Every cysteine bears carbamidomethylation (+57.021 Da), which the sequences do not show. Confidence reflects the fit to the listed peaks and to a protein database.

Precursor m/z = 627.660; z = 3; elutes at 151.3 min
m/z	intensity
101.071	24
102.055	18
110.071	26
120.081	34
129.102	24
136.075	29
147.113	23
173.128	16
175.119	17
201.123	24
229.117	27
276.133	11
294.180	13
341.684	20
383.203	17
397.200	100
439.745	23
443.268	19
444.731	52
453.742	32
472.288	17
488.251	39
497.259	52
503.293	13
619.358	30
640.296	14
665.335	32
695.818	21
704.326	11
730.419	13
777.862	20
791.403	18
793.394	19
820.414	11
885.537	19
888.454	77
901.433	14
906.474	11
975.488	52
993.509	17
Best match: IEREHQISPGDFPSLR
How sure: 0.90
PTMs: none
Calculated mass: 1879.9541 Da
Bonds covered: 8 of 15
Neutral mass: 1879.958 Da
Residues the ladder does not order: I1-H5, G10-D11, P13-L15
What each peak is:
b6++	397.200
y8	888.454
y8++	444.731
b8++	497.259
y9	975.488
y9++	488.251
imm F	120.081
b7++	453.742
b5	665.335
y5	619.358
imm H	110.071
imm Q	101.071
internal-IS	201.123
b6	793.394
y7	791.403
imm E	102.055
y1	175.119
y4	472.288
b8	993.509
internal-IS-CO	173.128
b7	906.474

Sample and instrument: The sample was sourced from Homo sapiens. Experimental condition: material: primary fallopian tube epithelial cells. For digestion, trypsin was used. Frag. method: HCD.